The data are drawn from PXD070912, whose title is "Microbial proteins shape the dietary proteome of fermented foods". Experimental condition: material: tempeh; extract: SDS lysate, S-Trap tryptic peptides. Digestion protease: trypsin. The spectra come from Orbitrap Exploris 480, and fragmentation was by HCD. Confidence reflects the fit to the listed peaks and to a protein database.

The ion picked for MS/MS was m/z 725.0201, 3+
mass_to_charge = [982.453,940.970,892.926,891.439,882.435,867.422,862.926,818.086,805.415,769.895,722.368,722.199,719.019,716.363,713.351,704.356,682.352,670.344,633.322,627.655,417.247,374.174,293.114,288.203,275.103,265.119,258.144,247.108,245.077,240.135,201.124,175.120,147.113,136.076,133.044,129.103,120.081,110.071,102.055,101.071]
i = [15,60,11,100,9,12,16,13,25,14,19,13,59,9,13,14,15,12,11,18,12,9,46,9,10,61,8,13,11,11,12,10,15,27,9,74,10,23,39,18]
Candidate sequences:
* EYVGDAAQKTKDYATDAAQK (99%)
Chemical formula: C93H145N25O35; Theoretical neutral mass: 2172.0335 Da; Precursor error: +2.3 ppm; Explained intensity: 77%; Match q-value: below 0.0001; Observed mass: 2172.038 Da
Fragment ions:
- y17²⁺, 891.439
- y1-H2O, 129.103
- a2, 265.119
- y18²⁺, 940.970
- p-H2O³⁺, 719.019
- b2, 293.114
- a1, 102.055
- immonium Y, 136.076
- y15²⁺, 805.415
- y18³⁺, 627.655
- immonium Q, 101.071
- y16²⁺, 862.926
- y9, 982.453
- y1, 147.113
- y7, 704.356
- y14²⁺, 769.895
- y4, 417.247
- y8, 867.422
- y12²⁺, 670.344
- y6, 633.322
- b2-H2O, 275.103
- y17-H2O²⁺, 882.435
- b3-H2O, 374.174
- y2-NH3, 258.144